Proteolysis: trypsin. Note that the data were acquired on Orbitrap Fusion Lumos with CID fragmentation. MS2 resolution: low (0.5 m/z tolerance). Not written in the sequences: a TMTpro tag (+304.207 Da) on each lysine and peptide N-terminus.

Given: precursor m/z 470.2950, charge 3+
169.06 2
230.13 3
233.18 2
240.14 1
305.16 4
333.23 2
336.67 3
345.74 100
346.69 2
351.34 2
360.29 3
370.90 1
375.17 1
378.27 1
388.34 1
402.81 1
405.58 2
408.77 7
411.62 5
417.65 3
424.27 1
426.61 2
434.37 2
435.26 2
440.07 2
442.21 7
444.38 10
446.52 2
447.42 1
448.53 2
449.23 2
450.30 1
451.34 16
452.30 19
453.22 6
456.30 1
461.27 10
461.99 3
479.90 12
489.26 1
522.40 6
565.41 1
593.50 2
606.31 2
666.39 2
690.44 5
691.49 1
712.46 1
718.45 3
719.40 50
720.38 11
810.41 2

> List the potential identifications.
VDSIPAAK (prob. 0.98)

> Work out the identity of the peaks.
y1	451.34
y2	522.40
y4	690.44
y4^2	345.74
b3	606.31
b4	719.40
b4^2	360.29
b5^2	408.77
b6^2	444.38
b7^2	479.90
y1-NH3	434.37
y4+i	691.49
b4+i	720.38

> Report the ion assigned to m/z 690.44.
The peak at m/z 690.44 is the ion y4, which here means the last 4 residues (PAAK), charge 1+.

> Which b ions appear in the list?
b3, b4, b5, b6 and b7.